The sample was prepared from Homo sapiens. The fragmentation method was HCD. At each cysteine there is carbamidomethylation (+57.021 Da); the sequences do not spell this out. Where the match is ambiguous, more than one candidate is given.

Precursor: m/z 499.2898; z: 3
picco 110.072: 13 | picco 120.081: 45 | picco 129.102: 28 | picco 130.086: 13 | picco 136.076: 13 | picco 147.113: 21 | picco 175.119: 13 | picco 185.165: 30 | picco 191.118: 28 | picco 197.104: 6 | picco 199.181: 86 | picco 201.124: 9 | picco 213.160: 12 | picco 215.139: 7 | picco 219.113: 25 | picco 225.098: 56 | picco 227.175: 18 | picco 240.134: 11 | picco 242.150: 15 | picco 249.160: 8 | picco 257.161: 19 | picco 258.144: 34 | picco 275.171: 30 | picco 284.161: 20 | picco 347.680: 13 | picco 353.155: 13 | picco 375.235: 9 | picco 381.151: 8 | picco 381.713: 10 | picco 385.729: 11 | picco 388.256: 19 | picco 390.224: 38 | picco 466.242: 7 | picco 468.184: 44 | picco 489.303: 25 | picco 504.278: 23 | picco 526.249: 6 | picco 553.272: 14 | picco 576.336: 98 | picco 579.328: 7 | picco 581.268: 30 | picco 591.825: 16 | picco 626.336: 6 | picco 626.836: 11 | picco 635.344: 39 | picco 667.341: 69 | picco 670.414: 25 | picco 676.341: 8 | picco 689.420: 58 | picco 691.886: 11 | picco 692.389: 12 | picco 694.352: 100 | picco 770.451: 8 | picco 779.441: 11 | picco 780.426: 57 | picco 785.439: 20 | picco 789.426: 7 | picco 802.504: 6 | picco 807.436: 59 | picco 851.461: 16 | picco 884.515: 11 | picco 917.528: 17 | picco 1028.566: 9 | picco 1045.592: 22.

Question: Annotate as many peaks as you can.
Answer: 147.113 -> y1, 275.171 -> y2, 388.256 -> y3, 489.303 -> y4, 576.336 -> y5, 689.420 -> y6, 802.504 -> y7, 917.528 -> y8, 1045.592 -> y9, 591.825 -> y10++, 635.344 -> y11++, 691.886 -> y12++, 227.175 -> b2, 579.328 -> b5, 694.352 -> b6, 347.680 -> b6++, 807.436 -> b7, 504.278 -> b9++, 129.102 -> y1-H2O, 130.086 -> y1-NH3, 257.161 -> y2-H2O, 258.144 -> y2-NH3, 1028.566 -> y9-NH3, 626.336 -> y11-H2O++, 626.836 -> y11-NH3++, 676.341 -> b6-H2O, 789.426 -> b7-H2O, 199.181 -> a2, 779.441 -> a7, 197.104 -> SH-CO internal, 201.124 -> IS internal, 215.139 -> TI internal, 225.098 -> SH internal, 242.150 -> IQ internal, 353.155 -> SHQ internal, 381.151 -> HQD internal, 466.242 -> ISHQ internal, 468.184 -> SHQD internal, 110.072 -> immonium H, 692.389 -> y12++ iso1

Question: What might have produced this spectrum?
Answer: LISHQDILSTIQK
Probability correct: 99%